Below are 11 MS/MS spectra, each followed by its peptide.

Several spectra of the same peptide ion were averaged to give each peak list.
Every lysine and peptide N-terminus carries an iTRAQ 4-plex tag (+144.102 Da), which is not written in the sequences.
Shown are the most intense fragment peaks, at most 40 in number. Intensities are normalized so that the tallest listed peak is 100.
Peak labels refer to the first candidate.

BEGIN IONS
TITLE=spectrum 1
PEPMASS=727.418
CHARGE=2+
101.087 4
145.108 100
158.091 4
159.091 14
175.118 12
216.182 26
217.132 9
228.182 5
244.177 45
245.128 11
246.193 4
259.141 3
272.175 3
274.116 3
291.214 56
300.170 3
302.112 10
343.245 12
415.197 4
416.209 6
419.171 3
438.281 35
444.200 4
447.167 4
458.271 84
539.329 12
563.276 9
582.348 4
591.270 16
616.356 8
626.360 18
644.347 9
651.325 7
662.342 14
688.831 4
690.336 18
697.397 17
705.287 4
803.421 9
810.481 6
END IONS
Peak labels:
291.214  y1 +K
438.281  y2 +F
539.329  y3 +T
626.360  y4 +S
697.397  y5 +A
810.481  y6 +L
244.177  b1 +V
343.245  b2 +V
458.271  b3 +D
644.347  b4 +W
216.182  a1
616.356  a4
272.175  int(WL-28)
274.116  int(DW-28)
300.170  int(WL)
302.112  int(DW)
415.197  int(DWL)
159.091  imm W
145.108  cleaved tag
Call: VVDWLASTFK
Reliability: 99%

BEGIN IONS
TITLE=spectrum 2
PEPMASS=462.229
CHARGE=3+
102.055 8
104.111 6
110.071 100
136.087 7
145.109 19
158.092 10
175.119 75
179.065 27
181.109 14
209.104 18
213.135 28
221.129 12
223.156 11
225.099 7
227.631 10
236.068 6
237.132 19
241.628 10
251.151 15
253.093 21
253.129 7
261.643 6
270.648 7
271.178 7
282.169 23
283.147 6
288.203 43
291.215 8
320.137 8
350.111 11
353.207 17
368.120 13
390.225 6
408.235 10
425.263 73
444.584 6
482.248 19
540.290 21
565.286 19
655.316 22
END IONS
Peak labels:
175.119  y1 +R
288.203  y2 +L
425.263  y3 +H
213.135  y3^2
540.290  y4 +D
270.648  y4^2
655.316  y5 +D
282.169  b1 +H
353.207  b2 +A
482.248  b3 +E
241.628  b3^2
158.092  y1-17
271.178  y2-17
408.235  y3-17
261.643  y4-18^2
565.286  b4-18
283.147  b4-18^2
223.156  int(HL-28)
225.099  int(DH-28)
251.151  int(HL)
253.093  int(DH)
368.120  int(DDH)
102.055  imm E
110.071  imm H
145.109  cleaved tag
Call: HAETFDDHLR
Reliability: 99%

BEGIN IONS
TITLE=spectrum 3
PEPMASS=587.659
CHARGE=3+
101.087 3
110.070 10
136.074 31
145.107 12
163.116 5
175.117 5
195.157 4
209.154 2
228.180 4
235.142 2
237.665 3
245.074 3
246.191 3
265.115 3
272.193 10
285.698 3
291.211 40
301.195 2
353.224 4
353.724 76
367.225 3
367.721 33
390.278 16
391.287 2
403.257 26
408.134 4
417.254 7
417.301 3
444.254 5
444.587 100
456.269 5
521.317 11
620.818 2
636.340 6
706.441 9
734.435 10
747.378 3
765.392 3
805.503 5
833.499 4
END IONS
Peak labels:
291.211  y1 +K
390.278  y2 +V
521.317  y3 +M
636.340  y4 +D
417.301  b1 +K
209.154  b1^2
237.665  b2^2 +G
734.435  b4 +PY
367.721  b4^2
833.499  b5 +V
417.254  b5^2
620.818  b8^2 +YED
747.378  y5-18
706.441  a4
805.503  a5
408.134  int(YED)
136.074  imm Y
145.107  cleaved tag
391.287  y2 13C
Call: KGPYVYEDMVK
Reliability: 99%

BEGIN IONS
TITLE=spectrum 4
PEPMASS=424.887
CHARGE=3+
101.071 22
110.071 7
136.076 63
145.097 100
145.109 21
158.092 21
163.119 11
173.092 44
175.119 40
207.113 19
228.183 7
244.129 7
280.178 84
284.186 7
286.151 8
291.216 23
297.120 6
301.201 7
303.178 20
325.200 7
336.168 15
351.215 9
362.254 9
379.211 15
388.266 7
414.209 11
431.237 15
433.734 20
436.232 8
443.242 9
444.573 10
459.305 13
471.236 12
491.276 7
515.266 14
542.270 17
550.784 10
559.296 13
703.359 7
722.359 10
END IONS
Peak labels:
175.119  y1 +R
303.178  y3 +GA
431.237  y4 +Q
559.296  y5 +Q
722.359  y6 +Y
158.092  y1-17
286.151  y3-17
414.209  y4-17
542.270  y5-17
101.071  imm Q
136.076  imm Y
145.109  cleaved tag
Call: TAAYYQQGAR
Reliability: 99%

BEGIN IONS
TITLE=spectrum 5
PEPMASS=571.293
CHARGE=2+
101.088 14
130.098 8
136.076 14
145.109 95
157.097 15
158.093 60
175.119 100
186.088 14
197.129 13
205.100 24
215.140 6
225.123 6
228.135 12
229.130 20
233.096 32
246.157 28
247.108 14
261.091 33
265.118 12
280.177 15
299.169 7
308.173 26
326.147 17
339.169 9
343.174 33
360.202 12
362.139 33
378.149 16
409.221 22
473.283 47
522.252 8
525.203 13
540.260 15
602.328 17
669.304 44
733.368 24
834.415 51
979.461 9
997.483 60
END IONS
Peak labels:
175.119  y1 +R
246.157  y2 +A
360.202  y3 +N
473.283  y4 +I
602.328  y5 +E
733.368  y6 +M
834.415  y7 +T
308.173  b1 +Y
409.221  b2 +T
540.260  b3 +M
669.304  b4 +E
158.093  y1-17
229.130  y2-17
343.174  y3-17
522.252  b3-18
280.177  a1
186.088  int(NA)
205.100  int(TM-28)
228.135  int(IN)
233.096  int(TM)
261.091  int(ME)
299.169  int(INA)
362.139  int(TME)
136.076  imm Y
145.109  cleaved tag
Call: YTMEINAR
Reliability: 99%

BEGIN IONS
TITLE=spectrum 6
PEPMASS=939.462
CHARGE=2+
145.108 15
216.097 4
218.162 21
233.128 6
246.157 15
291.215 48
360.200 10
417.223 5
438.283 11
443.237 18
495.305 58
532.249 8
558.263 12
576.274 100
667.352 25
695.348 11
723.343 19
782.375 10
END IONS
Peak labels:
291.215  y1 +K
438.283  y2 +F
495.305  y3 +G
667.352  y5 +GD
782.375  y6 +N[Deamidated]
246.157  b1 +T
360.200  b2 +N
576.274  b4 +TD
723.343  b5 +F
443.237  b3-18
558.263  b4-18
218.162  a1
695.348  a5
216.097  int(NT)
145.108  cleaved tag
Call: TNTDFLPYN[Deamidated]GDGFK
Reliability: 99%

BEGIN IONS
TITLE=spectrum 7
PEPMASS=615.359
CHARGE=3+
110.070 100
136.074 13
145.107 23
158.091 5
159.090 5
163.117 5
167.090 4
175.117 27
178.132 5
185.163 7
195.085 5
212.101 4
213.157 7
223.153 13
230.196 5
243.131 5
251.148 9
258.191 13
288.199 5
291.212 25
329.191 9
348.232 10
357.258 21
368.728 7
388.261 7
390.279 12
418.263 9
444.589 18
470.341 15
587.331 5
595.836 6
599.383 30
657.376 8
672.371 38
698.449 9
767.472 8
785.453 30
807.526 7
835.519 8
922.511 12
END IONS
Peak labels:
175.117  y1 +R
672.371  y6
785.453  y7 +L
258.191  b1 +L
357.258  b2 +V
470.341  b3 +L
599.383  b4 +E
698.449  b5 +V
158.091  y1-17
767.472  b6-18
230.196  a1
185.163  int(VL-28)
213.157  int(VL)
223.153  int(HL-28)
243.131  int(LE)
251.148  int(HL)
110.070  imm H
145.107  cleaved tag
Call: LVLEVSHHLGQNVVR
Reliability: 99%

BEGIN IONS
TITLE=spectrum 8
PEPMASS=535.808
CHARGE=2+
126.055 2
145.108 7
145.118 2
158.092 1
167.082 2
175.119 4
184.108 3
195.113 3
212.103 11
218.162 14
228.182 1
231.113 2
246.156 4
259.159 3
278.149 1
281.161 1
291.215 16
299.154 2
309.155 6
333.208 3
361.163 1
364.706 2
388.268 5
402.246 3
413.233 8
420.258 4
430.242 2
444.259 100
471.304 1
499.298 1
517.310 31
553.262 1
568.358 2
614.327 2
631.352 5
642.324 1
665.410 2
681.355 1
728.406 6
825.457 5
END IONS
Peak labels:
291.215  y1 +K
420.258  y2 +E
517.310  y3 +P
631.352  y4 +N
728.406  y5 +P
364.706  y5^2
825.457  y6 +P
413.233  y6^2
246.156  b1 +T
402.246  y2-18
499.298  y3-18
614.327  y4-17
218.162  a1
309.155  int(PPN)
145.108  cleaved tag
Call: TPPNPEK
Reliability: 99%

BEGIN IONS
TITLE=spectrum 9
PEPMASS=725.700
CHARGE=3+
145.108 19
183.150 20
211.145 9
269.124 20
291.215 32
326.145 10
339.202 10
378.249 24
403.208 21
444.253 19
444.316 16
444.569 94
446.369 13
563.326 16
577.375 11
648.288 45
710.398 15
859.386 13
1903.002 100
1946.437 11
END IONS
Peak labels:
291.215  y1 +K
378.249  y2 +S
563.326  y4 +GQ
710.398  y5 +F
403.208  b4
648.288  b7 +MGG
859.386  b10 +PGG
269.124  int(PGN)
326.145  int(GPGN)
339.202  int(PLQ)
145.108  cleaved tag
Call: SGGGMGGPGGPGNPLQFGQSK
Reliability: 90%

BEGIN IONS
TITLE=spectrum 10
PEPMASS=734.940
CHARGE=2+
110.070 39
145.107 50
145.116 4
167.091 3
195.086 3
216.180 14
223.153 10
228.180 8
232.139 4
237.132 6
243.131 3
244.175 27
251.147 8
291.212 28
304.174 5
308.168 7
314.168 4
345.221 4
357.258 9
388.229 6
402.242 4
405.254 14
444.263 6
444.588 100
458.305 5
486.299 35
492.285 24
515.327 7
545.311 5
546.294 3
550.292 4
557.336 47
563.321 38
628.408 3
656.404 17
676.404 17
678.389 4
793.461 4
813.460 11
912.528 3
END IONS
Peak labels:
291.212  y1 +K
405.254  y2 +N
492.285  y3 +S
563.321  y4 +A
676.404  y5 +I
813.460  y6 +H
912.528  y7 +V
244.175  b1 +V
357.258  b2 +L
486.299  b3 +E
557.336  b4 +A
656.404  b5 +V
793.461  b6 +H
388.229  y2-17
545.311  y4-18
546.294  y4-17
216.180  a1
458.305  a3
628.408  a5
223.153  int(HI-28)
237.132  int(VH)
243.131  int(LE)
251.147  int(HI)
308.168  int(AVH)
314.168  int(LEA)
110.070  imm H
145.107  cleaved tag
Call: VLEAVHIASNK
Reliability: 99%

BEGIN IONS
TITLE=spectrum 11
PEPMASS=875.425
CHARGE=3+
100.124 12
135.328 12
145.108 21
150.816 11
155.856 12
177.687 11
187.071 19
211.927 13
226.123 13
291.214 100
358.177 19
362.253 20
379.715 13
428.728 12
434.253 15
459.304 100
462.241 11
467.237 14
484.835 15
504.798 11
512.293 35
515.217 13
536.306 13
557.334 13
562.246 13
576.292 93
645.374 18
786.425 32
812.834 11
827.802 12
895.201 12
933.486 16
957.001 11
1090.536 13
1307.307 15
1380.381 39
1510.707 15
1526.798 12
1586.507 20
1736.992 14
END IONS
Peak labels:
291.214  y1 +K
362.253  y2 +A
459.304  y3 +P
645.374  y5 +GE
462.241  b3 +M[Oxidation]GI
576.292  b4 +N
786.425  b6 +PI
933.486  b7 +M[Oxidation]
512.293  b4-64
434.253  a3
187.071  int(GE)
358.177  int(PIM[Oxidation])
145.108  cleaved tag
Call: M[Oxidation]GINPIM[Oxidation]MSAGELESGNAGEPAK
Reliability: 90%

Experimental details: In terms of species, the sample is from Arabidopsis thaliana. The peptide ions were fragmented by HCD.